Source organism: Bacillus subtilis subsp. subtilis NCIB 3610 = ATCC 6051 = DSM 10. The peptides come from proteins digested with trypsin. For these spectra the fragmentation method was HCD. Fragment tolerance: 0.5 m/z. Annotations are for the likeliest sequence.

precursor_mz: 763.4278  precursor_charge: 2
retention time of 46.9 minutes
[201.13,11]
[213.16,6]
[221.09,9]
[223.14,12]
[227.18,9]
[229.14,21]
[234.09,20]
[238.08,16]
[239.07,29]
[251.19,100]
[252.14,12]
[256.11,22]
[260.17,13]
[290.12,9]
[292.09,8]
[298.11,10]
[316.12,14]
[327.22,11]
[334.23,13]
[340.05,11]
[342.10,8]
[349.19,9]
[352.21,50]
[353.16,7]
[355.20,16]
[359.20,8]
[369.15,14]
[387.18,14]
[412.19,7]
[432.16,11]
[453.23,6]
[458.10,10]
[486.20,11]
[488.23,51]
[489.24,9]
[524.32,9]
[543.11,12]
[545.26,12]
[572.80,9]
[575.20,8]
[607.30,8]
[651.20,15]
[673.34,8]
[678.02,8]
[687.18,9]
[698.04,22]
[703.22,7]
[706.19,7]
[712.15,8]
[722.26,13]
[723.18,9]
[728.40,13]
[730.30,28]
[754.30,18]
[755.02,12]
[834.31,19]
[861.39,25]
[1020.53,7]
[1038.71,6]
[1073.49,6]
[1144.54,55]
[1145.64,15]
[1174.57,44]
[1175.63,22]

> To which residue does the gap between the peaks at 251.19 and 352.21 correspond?
The gap amounts to 101.02; the matching residue is threonine (T) at residue mass 101.05.

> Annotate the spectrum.
223.14 a2, 251.19 b2, 260.17 y2, 334.23 b3-H2O, 352.21 b3, 353.16 b3 iso1, 488.23 y4, 489.24 y4 iso1, 651.20 y5, 673.34 b6-H2O, 722.26 y6, 754.30 p-H2O²⁺, 1020.53 b9-H2O, 1038.71 b9, 1174.57 y10, 1175.63 y10 iso1

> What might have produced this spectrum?
IHTPELIAYPMLK, almost certain, 99%

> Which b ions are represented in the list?
b2, b3 and b9.

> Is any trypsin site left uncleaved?
It has none.

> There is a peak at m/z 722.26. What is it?
m/z 722.26 is y6: the last 6 residues (AYPMLK), charge 1+.

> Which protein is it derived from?
Uncharacterized protein YcbJ (ycbJ, P42242), residues 88 to 100.